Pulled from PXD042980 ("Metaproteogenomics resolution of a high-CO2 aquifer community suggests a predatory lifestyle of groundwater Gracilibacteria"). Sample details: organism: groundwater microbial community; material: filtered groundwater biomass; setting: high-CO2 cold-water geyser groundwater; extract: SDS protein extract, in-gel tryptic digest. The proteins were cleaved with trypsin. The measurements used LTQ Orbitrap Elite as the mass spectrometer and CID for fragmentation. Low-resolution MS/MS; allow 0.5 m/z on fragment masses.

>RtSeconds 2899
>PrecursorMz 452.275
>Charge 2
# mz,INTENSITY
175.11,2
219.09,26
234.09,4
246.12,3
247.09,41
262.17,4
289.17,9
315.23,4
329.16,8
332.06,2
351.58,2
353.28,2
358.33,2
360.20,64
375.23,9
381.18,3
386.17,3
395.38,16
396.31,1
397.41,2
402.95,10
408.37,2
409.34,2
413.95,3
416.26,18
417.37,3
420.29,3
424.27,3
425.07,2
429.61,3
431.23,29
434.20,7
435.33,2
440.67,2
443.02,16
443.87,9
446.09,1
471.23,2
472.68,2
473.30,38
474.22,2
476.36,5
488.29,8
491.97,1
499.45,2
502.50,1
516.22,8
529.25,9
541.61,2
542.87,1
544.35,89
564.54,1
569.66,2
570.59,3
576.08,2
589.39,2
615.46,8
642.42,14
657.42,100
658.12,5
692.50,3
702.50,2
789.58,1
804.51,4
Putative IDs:
1. VFLAIANR, probability 99%
Elemental formula: C42H70N12O10 | Theoretical neutral mass: 902.5338 Da | Cleavages seen: 5 of 7 | Measured neutral mass: 902.535 Da | Stretches of unproven order: I5-A6, N7-R8
Labelled peaks:
- 219.09: a(2)
- 247.09: b(2)
- 289.17: y(2)
- 360.20: y(3) or b(3)
- 402.95: y(7)^2
- 431.23: b(4)
- 473.30: y(4)
- 474.22: y(4) M+1
- 544.35: y(5)
- 615.46: b(6)
- 657.42: y(6)
- 804.51: y(7)